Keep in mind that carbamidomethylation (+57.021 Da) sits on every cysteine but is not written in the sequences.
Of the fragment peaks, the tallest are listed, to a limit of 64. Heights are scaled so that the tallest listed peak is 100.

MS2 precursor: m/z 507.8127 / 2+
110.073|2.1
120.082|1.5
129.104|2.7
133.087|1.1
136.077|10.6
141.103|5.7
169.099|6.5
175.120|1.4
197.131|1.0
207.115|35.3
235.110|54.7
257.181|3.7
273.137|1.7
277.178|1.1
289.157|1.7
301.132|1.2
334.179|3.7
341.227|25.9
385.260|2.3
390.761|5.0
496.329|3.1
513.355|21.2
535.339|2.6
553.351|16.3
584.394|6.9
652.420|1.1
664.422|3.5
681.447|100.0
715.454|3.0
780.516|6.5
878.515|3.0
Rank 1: AYVPAPLRK
Confidence in the match: very high, 99%
Elemental formula: C48H79N13O11 | Precursor mass error: +8.5 ppm | Bonds covered: 4 of 8 | Organism: Homo sapiens | Neutral mass: 1013.611 Da
Explained peaks: {"y_4": 513.36, "y_4^2": 257.18, "y_5": 584.39, "y_6": 681.45, "y_6^2": 341.23, "y_7": 780.52, "y_7^2": 390.76, "b_2": 235.11, "b_3": 334.18, "y_1-H2O": 129.10, "y_4-NH3": 496.33, "y_6-NH3": 664.42, "a_2": 207.12, "internal-PA-CO": 141.10, "internal-PA": 169.10, "internal-VP": 197.13, "internal-PAPLR": 535.34, "Imm-Y": 136.08}

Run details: Origin (species): Homo sapiens. Fragmented by HCD.